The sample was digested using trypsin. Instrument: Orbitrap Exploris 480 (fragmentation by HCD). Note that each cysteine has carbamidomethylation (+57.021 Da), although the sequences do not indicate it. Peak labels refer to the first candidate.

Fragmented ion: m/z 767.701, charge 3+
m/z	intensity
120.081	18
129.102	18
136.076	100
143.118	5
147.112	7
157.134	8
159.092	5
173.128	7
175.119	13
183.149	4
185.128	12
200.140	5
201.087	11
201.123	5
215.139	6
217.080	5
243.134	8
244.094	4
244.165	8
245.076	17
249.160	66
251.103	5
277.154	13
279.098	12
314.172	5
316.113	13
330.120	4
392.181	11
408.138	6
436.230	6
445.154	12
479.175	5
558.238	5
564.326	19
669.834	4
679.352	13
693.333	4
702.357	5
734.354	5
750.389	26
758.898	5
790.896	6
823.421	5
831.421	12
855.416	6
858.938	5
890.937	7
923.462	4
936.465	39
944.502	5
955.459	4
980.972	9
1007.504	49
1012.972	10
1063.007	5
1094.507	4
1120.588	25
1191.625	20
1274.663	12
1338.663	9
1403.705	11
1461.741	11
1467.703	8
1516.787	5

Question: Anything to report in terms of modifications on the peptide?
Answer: Yes, it carries oxidation on M9.

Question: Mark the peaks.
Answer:
mz,ion
175.119,y1+ +R
436.230,y3+ +NF
564.326,y4+ +K
679.352,y5+ +D
750.389,y6+ +A
936.465,y7+ +W
1007.504,y8+ +A
1120.588,y9+ +L
1191.625,y10+ +A
1338.663,y11+ +M(ox)
669.834,y11++
1467.703,y12+ +E
734.354,y12++
790.896,y13++ +L
855.416,y14++ +E
890.937,y15++ +A
955.459,y16++ +E
1012.972,y17++ +D
1094.507,y18++ +Y
277.154,b2+ +IY
392.181,b3+ +D
1274.663,y11-CH4SO+
1403.705,y12-CH4SO+
702.357,y12-CH4SO++
1516.787,y13-CH4SO+
758.898,y13-CH4SO++
823.421,y14-CH4SO++
858.938,y15-CH4SO++
923.462,y16-CH4SO++
980.972,y17-CH4SO++
249.160,a2+
157.134,int(AL-CO)
185.128,int(AL)
201.087,int(EA)
215.139,int(EL-CO)
217.080,int(DE-CO)
243.134,int(EL)
245.076,int(DE)
251.103,int(YD-CO)
279.098,int(YD)
314.172,int(AEL)
316.113,int(DEA)
408.138,int(YDE)
445.154,int(DEAE)
479.175,int(YDEA)
120.081,Imm-F
136.076,Imm-Y
159.092,Imm-W

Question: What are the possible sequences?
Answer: IYDEAELEM(ox)ALAWADKNFR
Estimated confidence: 99%
Alternatives: n/a

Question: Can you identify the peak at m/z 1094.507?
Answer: The peak at m/z 1094.507 belongs to y18++, i.e. the last 18 residues (YDEAELEMALAWADKNFR), charge 2+.

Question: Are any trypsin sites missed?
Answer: 1 left uncut: after K16.

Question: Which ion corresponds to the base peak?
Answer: That's Imm-Y at m/z 136.076, in other words the immonium ion of tyrosine.